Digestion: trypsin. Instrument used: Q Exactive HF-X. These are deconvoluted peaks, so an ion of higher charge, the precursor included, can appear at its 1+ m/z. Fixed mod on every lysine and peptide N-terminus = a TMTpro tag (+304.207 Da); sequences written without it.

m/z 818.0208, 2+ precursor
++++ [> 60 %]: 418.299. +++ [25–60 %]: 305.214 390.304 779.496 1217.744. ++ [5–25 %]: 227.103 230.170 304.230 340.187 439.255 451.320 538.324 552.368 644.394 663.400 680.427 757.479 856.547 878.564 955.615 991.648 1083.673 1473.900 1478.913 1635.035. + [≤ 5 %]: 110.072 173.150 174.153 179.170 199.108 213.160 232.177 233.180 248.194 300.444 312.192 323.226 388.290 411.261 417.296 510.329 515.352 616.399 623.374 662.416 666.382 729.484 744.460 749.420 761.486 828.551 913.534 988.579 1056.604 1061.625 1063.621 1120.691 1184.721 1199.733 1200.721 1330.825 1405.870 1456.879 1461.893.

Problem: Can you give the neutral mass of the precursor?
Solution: 1634.027 Da; that is (m/z − 1.00728) times 2.

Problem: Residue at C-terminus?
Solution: The residue is lysine (K).

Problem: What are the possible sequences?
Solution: LPEIVVQTK
ID confidence: very high, 99%

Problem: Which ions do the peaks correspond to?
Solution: 199.108 = int(PE-CO), 213.160 = int(IV), 227.103 = int(PE), 305.214 = tag ion, 340.187 = int(PEI), 390.304 = a(1), 418.299 = b(1), 439.255 = int(PEIV), 451.320 = y(1), 515.352 = b(2), 538.324 = int(PEIVV), 552.368 = y(2), 616.399 = a(3), 644.394 = b(3), 662.416 = y(3)-H2O, 663.400 = y(3)-NH3, 666.382 = int(PEIVVQ), 680.427 = y(3), 729.484 = a(4), 757.479 = b(4), 761.486 = y(4)-H2O, 779.496 = y(4), 828.551 = a(5), 856.547 = b(5), 878.564 = y(5), 955.615 = b(6), 991.648 = y(6), 1083.673 = b(7), 1120.691 = y(7), 1184.721 = b(8), 1199.733 = y(8)-H2O, 1200.721 = y(8)-NH3, 1217.744 = y(8), 1635.035 = prec